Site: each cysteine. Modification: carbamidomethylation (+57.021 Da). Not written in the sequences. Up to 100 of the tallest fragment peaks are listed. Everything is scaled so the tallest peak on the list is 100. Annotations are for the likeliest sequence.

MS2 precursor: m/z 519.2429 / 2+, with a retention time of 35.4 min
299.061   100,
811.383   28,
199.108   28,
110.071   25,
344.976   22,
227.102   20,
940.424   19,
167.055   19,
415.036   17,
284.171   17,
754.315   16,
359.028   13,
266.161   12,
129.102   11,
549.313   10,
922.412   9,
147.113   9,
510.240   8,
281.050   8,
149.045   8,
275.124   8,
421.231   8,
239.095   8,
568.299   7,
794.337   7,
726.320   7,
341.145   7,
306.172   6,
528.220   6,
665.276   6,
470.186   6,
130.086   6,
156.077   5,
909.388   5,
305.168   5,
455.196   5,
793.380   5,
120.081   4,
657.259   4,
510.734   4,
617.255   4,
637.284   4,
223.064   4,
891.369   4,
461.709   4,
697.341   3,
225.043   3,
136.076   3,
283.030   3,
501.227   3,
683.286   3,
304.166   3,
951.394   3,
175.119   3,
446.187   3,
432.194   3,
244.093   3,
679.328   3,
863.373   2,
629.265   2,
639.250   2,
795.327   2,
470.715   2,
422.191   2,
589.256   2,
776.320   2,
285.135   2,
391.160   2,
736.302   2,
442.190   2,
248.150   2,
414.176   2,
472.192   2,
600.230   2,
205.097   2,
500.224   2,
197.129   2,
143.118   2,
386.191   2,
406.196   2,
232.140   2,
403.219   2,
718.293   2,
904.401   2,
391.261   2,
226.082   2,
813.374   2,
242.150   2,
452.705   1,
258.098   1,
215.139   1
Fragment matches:
110.071	imm. H
120.081	imm. F
129.102	y1-H2O+
130.086	y1-NH3+
147.113	y1+
199.108	a2+
227.102	b2+
266.161	y2-H2O+
284.171	y2+
341.145	b3+
391.160	NEF internal
403.219	y3-H2O+
406.196	y6++
414.176	EFH internal
421.231	y3+
422.191	FHH internal
442.190	a4+
446.187	b7++
461.709	y7-H2O++
470.186	b4+
470.715	y7++
510.240	precursor-H2O++
510.734	precursor-NH3++
528.220	NEFH internal
568.299	y4+
600.230	b5-NH3+
617.255	b5+
679.328	y5-H2O+
697.341	y5+
726.320	a6+
736.302	b6-H2O+
754.315	b6+
793.380	y6-H2O+
811.383	y6+
863.373	a7+
891.369	b7+
922.412	y7-H2O+
940.424	y7+
Leading candidate: PENEFHHK
Estimated confidence: 0.99
Alternatives: none
Mods: none; Elemental formula: C46H64N14O14; Monoisotopic mass: 1036.4726 Da; Precursor mass error: -1.3 ppm; Protein: THO complex subunit 2 (THOC2, Q8NI27); Protein positions: 1182-1189; Neutral mass: 1036.471 Da; Residues whose order the peaks leave open: none

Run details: The sample analysed here came from Homo sapiens. Fragmentation technique: HCD.